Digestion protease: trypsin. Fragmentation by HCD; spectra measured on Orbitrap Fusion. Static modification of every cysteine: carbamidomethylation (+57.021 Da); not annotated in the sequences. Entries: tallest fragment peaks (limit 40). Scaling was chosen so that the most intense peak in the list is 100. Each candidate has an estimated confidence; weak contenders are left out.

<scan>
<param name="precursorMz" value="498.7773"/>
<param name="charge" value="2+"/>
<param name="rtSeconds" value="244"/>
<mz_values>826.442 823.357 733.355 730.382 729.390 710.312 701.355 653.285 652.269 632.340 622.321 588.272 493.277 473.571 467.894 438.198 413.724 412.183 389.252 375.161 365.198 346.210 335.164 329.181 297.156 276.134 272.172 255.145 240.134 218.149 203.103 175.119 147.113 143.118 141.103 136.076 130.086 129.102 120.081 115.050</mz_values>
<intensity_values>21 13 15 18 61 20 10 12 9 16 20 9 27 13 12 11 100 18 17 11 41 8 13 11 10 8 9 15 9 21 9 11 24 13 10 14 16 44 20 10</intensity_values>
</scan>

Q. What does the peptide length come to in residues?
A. 9 amino acid residues.

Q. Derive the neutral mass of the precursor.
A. Neutral mass: 995.540 Da; formula: (m/z − 1.00728) × 2.

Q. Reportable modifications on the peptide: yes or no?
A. Yes, modified as follows: a diglycine remnant of ubiquitin on K8.

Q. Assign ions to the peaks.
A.
  129.102 y1-H2O
  130.086 y1-NH3
  143.118 a2
  147.113 y1
  365.198 y6++
  389.252 y2
  413.724 y7++
  438.198 internal PPGAD
  493.277 b6
  632.340 y5
  729.390 y6
  826.442 y7

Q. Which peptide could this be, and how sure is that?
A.
  AVPPGADK[GG]K (prob. 99%)

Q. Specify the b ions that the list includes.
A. b6.

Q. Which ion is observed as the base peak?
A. m/z 413.724: y7++, the last 7 residues (PPGADKK), charge 2+.

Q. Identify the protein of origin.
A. Small ribosomal subunit protein eS10 (Rps10, P63325), residues 131 to 139 (other genes whose proteins hold it: 1).

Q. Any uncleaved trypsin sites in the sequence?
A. Zero missed sites.